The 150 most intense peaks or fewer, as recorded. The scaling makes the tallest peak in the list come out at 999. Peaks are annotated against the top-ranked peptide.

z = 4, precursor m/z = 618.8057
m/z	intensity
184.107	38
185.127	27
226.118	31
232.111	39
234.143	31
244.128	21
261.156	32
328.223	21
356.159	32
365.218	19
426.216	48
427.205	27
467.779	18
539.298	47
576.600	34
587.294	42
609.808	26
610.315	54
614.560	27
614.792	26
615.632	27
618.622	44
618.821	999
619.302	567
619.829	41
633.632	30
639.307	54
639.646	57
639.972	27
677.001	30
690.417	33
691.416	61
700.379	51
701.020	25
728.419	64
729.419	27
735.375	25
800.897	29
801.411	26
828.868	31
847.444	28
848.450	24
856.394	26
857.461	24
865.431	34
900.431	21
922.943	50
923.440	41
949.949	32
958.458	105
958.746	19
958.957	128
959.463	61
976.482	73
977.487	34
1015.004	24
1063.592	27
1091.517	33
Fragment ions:
728.419 → y6
857.461 → y7
800.897 → y13 2+
865.431 → y14 2+
922.943 → y15 2+
615.632 → y15 3+
958.458 → y16 2+
639.307 → y16 3+
1015.004 → y17 2+
677.001 → y17 3+
735.375 → y12-NH3 2+
949.949 → y16-NH3 2+
356.159 → b3-NH3
426.216 → b4-H2O
427.205 → b4-NH3
539.298 → b5-H2O
232.111 → a2
614.560 → prec-NH3 4+
185.127 → internal IA
639.646 → y16 3+ 13C
729.419 → y6 13C
923.440 → y15 2+ 13C
958.957 → y16 2+ 13C
959.463 → y16 2+ 13C2
Ranked matches:
1. QMIAIADENQNHHLEPEEILK (prob. 90%)
Modifications: none
Calculated mass: 2471.2115 Da
Precursor error: -7.2 ppm
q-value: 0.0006
Neutral mass: 2471.194 Da
Likely co-fragmented peptide: RAPFDLFENK/2 at m/z 618.82, with y2 261.156, b5 587.294, b6 700.379, b7 847.444, b8 976.482

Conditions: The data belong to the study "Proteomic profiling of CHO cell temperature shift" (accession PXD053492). Sample species: Cricetulus griseus. Digested with trypsin. Acquisition details: instrument Orbitrap Eclipse, fragmentation HCD.